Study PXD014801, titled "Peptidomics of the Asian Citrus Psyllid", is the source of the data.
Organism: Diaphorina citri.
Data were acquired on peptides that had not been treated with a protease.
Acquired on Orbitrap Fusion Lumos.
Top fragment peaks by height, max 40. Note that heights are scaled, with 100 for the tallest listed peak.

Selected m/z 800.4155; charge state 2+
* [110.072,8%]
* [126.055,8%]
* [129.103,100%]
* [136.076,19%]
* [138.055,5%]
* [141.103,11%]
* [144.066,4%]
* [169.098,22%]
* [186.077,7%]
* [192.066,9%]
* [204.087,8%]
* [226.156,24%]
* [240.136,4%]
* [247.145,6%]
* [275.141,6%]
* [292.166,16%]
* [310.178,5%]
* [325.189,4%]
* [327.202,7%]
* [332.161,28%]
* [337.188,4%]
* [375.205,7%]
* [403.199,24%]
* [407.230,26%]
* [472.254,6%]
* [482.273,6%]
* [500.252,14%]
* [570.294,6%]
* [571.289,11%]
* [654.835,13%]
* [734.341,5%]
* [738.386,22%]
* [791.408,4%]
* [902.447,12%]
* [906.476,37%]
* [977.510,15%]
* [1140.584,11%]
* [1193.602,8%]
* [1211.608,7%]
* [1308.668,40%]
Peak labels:
310.178  y2 +KY
407.230  y3 +P
570.294  y4 +Y
738.386  y6 +PA
906.476  y8 +PA
977.510  y9 +A
1140.584  y10 +Y
1211.608  y11 +A
1308.668  y12 +P
654.835  y12(2+)
292.166  b2 +YK
791.408  b7
1193.602  b11
275.141  b2-17
141.103  int PA-28
169.098  int PA
226.156  int KP
240.136  int APA
332.161  int PAY
337.188  int APAP
403.199  int PAYA
500.252  int PAYAP
571.289  int PAYAPA
136.076  immonium Y
Best hit: YKPAYAPAPAYPKY [high, 99%]
Modifications: none; Mass error: +2.0 ppm; Intensity explained: 65%; Cleavages seen: 10 of 13; Protein match: LOW QUALITY PROTEIN: cuticle protein 19.8-like (LOC103504905, A0A3Q0IIW2); Residues: 303-316; Taxon: Diaphorina citri; Neutral mass: 1598.816 Da